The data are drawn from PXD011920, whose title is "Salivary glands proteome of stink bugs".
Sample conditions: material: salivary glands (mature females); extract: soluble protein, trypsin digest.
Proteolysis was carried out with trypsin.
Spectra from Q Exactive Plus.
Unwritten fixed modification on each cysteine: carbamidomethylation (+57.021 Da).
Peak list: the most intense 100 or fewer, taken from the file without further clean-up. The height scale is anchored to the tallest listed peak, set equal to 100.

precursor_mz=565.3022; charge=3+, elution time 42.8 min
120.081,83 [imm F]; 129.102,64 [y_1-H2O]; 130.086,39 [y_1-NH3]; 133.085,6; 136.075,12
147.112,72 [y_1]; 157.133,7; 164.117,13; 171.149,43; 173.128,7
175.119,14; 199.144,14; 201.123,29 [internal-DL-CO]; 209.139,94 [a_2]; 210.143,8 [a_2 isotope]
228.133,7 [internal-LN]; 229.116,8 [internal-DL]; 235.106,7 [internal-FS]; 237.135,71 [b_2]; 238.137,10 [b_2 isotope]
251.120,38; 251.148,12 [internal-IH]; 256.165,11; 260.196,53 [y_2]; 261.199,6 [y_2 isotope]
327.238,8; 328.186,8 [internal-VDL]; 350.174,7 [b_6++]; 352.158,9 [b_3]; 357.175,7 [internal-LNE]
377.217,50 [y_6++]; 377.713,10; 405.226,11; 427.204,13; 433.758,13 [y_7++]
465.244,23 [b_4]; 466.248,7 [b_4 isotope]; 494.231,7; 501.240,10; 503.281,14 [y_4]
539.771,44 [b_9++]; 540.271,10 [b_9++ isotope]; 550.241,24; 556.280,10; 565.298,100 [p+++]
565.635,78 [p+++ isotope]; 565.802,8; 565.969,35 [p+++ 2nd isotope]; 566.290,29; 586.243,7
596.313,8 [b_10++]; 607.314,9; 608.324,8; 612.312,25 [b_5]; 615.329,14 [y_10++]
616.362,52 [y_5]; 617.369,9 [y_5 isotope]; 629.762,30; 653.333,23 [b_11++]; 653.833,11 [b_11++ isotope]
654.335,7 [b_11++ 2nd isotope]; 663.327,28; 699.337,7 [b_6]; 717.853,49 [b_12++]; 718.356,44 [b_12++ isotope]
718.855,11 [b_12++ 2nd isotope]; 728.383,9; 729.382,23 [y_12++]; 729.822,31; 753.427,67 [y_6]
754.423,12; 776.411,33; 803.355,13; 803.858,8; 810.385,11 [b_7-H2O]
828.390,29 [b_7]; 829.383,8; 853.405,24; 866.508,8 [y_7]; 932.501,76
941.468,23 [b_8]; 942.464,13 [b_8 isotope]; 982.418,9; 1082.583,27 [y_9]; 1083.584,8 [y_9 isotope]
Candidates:
1. HVDLFSEIHLNELK [very high, 99%]
Monoisotopic mass: 1692.8835 Da
Precursor error: +0.7 ppm
Matched intensity: 71%